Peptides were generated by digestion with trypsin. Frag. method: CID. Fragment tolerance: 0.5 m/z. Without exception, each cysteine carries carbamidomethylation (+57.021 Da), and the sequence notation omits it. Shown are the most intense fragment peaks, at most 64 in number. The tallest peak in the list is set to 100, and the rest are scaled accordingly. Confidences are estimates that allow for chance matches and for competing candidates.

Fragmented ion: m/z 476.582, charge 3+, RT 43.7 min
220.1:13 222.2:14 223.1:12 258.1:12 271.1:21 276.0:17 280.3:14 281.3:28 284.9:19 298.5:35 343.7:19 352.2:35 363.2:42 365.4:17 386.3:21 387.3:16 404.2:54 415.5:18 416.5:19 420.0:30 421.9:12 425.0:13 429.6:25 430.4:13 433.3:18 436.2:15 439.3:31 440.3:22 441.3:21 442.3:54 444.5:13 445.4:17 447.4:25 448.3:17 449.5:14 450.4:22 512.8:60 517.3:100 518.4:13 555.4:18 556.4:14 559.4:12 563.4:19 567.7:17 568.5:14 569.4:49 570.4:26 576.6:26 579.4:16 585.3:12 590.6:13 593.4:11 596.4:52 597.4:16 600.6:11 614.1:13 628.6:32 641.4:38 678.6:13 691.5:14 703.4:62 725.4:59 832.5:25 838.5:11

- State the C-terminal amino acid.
  Lysine (K)

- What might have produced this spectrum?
  NRPVEEWLQEK (0.99)

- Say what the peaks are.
  y3 = 404.2; y4 = 517.3; y5 = 703.4; y5²⁺ = 352.2; y6 = 832.5; y9²⁺ = 579.4; b2 = 271.1; b5 = 596.4; b5²⁺ = 298.5; b6 = 725.4; b6²⁺ = 363.2; b8²⁺ = 512.8; b10²⁺ = 641.4; y2-H2O = 258.1; y3-H2O = 386.3; y4 iso1 = 518.4; b5 iso1 = 597.4

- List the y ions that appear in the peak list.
  y3, y4, y5, y6 and y9.

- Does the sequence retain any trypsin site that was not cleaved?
  Count: 0.

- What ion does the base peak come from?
  The signal at m/z 517.3 is annotated y4: the last 4 residues (LQEK), charge 1+.